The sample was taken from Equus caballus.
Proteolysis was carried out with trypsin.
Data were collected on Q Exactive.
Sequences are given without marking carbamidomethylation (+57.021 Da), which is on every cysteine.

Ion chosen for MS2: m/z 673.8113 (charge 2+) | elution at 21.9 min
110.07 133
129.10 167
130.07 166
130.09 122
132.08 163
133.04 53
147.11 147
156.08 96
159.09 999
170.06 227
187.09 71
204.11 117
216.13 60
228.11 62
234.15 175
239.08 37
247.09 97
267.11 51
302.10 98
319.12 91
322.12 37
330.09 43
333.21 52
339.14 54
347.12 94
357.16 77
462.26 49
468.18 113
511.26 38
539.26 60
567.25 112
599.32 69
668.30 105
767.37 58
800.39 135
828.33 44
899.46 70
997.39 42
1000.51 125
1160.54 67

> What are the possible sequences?
WCTVSNHEVSK
How sure: 99%

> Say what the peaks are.
imm. H	110.07
y1-H2O	129.10
y1-NH3	130.09
imm. C(cam)	133.04
y1	147.11
imm. W	159.09
y2-H2O	216.13
y2	234.15
int. HE	267.11
a2	319.12
y3	333.21
int. SNH	339.14
b2	347.12
y4	462.26
int. SNHE	468.18
y5	599.32
y7	800.39
y8	899.46
b8-NH3	997.39
y9	1000.51
y10	1160.54

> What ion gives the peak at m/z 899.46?
m/z 899.46 is assigned as y8, that is, the last 8 residues (VSNHEVSK), charge 1+.

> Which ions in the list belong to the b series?
b2.

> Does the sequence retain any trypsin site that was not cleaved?
Zero.